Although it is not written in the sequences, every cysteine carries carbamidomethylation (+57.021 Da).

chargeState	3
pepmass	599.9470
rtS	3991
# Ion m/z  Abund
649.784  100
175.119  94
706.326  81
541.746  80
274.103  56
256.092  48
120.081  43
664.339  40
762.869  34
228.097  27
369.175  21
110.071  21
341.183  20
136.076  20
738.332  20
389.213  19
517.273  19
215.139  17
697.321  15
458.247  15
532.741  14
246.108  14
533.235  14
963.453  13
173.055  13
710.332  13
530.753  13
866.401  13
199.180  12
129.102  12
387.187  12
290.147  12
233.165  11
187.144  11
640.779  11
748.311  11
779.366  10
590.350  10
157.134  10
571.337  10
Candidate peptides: {"DGTLISEPPSDFQVDR plus a sodium ion in place of a proton (+21.982 Da), site not determined": 0.90}
Marked peaks:
120.081 imm F
173.055 b2+
175.119 y1+
187.144 internal TL-CO
215.139 internal TL
246.108 a3+
256.092 b3-H2O+
274.103 b3+
290.147 y2+
369.175 b4-H2O+
387.187 b4+
389.213 y3+
517.273 y4+
530.753 y9++
640.779 y11-H2O++
649.784 y11++
664.339 y5+
697.321 y12-H2O++
706.326 y12++
710.332 a7+
738.332 b7+
762.869 y13++
779.366 y6+
866.401 y7+
963.453 y8+

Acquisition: Proteins were proteolysed with trypsin. The peptide ions were fragmented by HCD; the mass spectrometer was Q Exactive HF.